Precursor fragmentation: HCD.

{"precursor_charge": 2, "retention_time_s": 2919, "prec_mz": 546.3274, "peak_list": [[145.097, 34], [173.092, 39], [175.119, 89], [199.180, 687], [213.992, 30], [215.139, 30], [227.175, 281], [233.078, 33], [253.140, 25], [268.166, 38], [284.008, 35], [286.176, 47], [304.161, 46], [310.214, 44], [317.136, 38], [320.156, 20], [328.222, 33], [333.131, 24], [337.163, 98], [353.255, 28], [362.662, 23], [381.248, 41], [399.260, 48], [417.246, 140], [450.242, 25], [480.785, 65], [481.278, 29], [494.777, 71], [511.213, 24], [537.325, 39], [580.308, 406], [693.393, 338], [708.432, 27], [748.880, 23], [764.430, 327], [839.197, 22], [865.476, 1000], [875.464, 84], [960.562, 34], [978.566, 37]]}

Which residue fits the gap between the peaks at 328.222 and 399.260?
A residue mass of 71.037, that of alanine (A), matches the observed gap of 71.038.

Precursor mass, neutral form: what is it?
That works out to 1090.640 Da: (m/z − 1.00728) × 2.

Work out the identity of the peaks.
175.119 is y1, 304.161 is y2, 417.246 is y3, 580.308 is y4, 693.393 is y5, 764.430 is y6, 865.476 is y7, 978.566 is y8, 227.175 is b2, 328.222 is b3, 399.260 is b4, 480.785 is y8-H2O^2, 310.214 is b3-H2O, 381.248 is b4-H2O, 199.180 is a2, 537.325 is precursor-H2O^2, 145.097 is internal TA-CO, 173.092 is internal TA, 215.139 is internal LT, 268.166 is internal LTA-H2O, 286.176 is internal LTA

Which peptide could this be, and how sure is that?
{"LLTALYLER": 0.99}

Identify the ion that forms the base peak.
Ion: y7. m/z: 865.476. Corresponds to the last 7 residues (TALYLER), charge 1+.

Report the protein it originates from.
Protein spinster homolog 3 (SPNS3, Q6ZMD2), residues 465 to 473.

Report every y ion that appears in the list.
y1, y2, y3, y4, y5, y6, y7 and y8.